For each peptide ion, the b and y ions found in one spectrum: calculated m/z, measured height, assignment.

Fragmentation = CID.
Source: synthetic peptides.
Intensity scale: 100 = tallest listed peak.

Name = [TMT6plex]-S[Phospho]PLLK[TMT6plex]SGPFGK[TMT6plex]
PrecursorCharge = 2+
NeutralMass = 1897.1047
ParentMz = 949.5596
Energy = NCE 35
        mz  Rel. Int. Annotation
================================
   376.276         28         y1
   397.169         22         b1
   433.297         10         y2
   580.366          4         y3
   589.869          5       y7++
   607.305          6         b3
   646.411          5       y8++
   659.880         25       b8++
   677.418         14         y4
   702.953          2       y9++
   720.389         22         b4
   733.415          4       b9++
   734.440         30         y5
   751.479        100      y10++
   761.925          6      b10++
   821.472         64         y6
  1077.647         13         b5
  1164.679          1         b6
  1178.730         35         y7
  1221.701          3         b7
  1291.814         12         y8
  1404.898          2         y9
  1465.822          2         b9
  1501.951         55        y10
  1522.844         10        b10

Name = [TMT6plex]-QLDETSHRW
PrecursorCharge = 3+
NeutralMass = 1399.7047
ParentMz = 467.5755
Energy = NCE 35
        mz  Rel. Int. Annotation
================================
   205.097          4         y1
   249.632         18       y3++
   343.672         24       y5++
   358.229         29         b1
   361.198         18         y2
   408.193         37       y6++
   471.313         14         b2
   498.257         33         y3
   520.764          4       b7++
   522.249          2       y8++
   585.289         53         y4
   586.340        100         b3
   598.815         16       b8++
   686.337         22         y5
   715.382         37         b4
   815.379          6         y6
   816.430          8         b5
   903.462          4         b6

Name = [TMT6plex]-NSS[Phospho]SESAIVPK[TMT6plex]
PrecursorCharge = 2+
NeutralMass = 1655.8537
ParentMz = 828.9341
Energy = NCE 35
        mz  Rel. Int. Annotation
================================
   344.213          2         b1
   376.276         17         y1
   431.245          3         b2
   473.328        100         y2
   572.397         24         y3
   598.244          1         b3
   657.331          3      y10++
   685.276          7         b4
   756.518         10         y5
   814.318          8         b5
   843.550          7         y6
   901.350          2         b6
   972.387          5         b7
  1059.625         12         y8
  1085.471         19         b8
  1184.540         47         b9
  1281.593          3        b10
  1313.655          2        y10

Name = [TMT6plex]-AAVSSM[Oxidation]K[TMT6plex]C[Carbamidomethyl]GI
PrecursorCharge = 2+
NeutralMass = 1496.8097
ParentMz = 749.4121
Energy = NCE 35
        mz  Rel. Int. Annotation
================================
   301.207         60         b1
   372.244         80         b2
   471.313        100         b3
   558.345         40         b4
   575.339         40       b7++
   645.377         20         b5
   655.354         60       b8++
   683.865         40       b9++
   706.412         40         y4
   940.479         20         y6
  1027.511         80         y7
  1126.580         20         y8
  1197.617         40         y9

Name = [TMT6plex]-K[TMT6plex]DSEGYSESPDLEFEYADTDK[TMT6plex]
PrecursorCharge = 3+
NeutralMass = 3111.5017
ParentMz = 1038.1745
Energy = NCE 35
        mz  Rel. Int. Annotation
================================
   351.731         11       b2++
   376.276         20         y1
   459.768          8       b4++
   488.279          4       b5++
   491.303          7         y2
   569.811          7       b6++
   587.428          2         b1
   592.350         30         y3
   613.327          7       b7++
   677.848         20       b8++
   702.455         12         b2
   707.377         32         y4
   721.364         40       b9++
   769.891          3      b10++
   778.414         39         y5
   789.487          1         b3
   827.404        100      b11++
   836.401          9      y12++
   879.917          3      y13++
   883.946         22      b12++
   918.530          6         b4
   941.478         39         y6
   948.467         82      b13++
   975.551          3         b5
   987.955          2      y15++
  1022.002         12      b14++
  1069.486          2      y16++
  1070.520         24         y7
  1086.523         68      b15++
  1138.615          7         b6
  1168.055         45      b16++
  1203.573         30      b17++
  1217.589         32         y8
  1225.646          3         b7
  1261.087         48      b18++
  1311.610          6      b19++
  1346.631         16         y9
  1354.689         12         b8
  1369.124         31      b20++
  1441.721         20         b9
  1459.715         18        y10
  1574.742          3        y11
  1653.801          4        b11
  1671.795         12        y12
  1758.827          5        y13
  1766.885          2        b12
  1895.927          2        b13

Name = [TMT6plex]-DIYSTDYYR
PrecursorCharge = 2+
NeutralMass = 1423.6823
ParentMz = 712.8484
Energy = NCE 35
        mz  Rel. Int. Annotation
================================
   345.197         17         b1
   458.281         10         b2
   484.211          3       y7++
   501.246         84         y3
   616.273          2         y4
   621.345         10         b3
   804.352          6         y6
   809.424          3         b5
   924.451        100         b6
   967.416         15         y7
  1080.500         15         y8
  1087.515         17         b7
  1250.578          8         b8

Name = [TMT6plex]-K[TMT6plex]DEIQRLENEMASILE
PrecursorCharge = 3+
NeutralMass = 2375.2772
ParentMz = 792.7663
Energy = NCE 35
        mz  Rel. Int. Annotation
================================
   261.145          8         y2
   351.731          6       b2++
   614.874          2       b6++
   663.338         39         y6
   671.416          2       b7++
   702.455          4         b2
   735.938          6       b8++
   857.480          8      b10++
   923.001         18      b11++
   944.582          2         b4
   958.519         37      b12++
  1002.035         82      b13++
  1058.577        100      b14++
  1115.119         18      b15++